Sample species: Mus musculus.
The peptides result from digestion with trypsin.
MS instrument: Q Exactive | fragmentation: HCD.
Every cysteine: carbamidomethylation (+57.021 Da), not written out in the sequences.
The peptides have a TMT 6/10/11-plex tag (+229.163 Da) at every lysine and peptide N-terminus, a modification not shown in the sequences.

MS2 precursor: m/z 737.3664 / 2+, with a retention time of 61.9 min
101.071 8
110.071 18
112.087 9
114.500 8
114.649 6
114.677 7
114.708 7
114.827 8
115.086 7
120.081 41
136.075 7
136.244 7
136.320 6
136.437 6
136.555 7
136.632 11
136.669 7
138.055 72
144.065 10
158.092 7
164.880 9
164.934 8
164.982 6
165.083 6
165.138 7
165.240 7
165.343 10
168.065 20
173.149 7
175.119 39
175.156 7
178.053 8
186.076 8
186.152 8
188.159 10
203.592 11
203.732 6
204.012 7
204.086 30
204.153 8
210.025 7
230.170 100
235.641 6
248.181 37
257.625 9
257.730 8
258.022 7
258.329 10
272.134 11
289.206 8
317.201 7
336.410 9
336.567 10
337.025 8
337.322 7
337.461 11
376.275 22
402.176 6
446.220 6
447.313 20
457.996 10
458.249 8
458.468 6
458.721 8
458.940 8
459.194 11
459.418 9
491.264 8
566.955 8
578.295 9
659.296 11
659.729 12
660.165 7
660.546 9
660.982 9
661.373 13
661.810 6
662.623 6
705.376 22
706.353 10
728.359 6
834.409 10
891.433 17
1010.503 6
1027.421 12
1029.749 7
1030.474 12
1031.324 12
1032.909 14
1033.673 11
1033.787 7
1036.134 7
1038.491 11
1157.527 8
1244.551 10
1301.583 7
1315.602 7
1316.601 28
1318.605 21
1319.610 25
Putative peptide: SSSSQQGFFNR
Probability correct: 0.99
Monoisotopic mass: 1472.7211 Da
Intensity explained: 26%
Cleavages seen: 8 of 10
Species: Mus musculus
Neutral mass: 1472.718 Da
Order not shown by the fragments: F9-N10
Ion assignments: {"230.170": "whole tag", "120.081": "F immonium", "175.119": "y1", "891.433": "b7", "272.134": "y2-NH3", "1038.491": "b8", "706.353": "b5", "834.409": "b6", "578.295": "b4", "112.087": "R-NH3 immonium", "101.071": "Q immonium", "491.264": "b3", "1157.527": "y10", "289.206": "a1", "317.201": "b1", "158.092": "y1-NH3", "1010.503": "a8", "728.359": "precursor-H2O^2+"}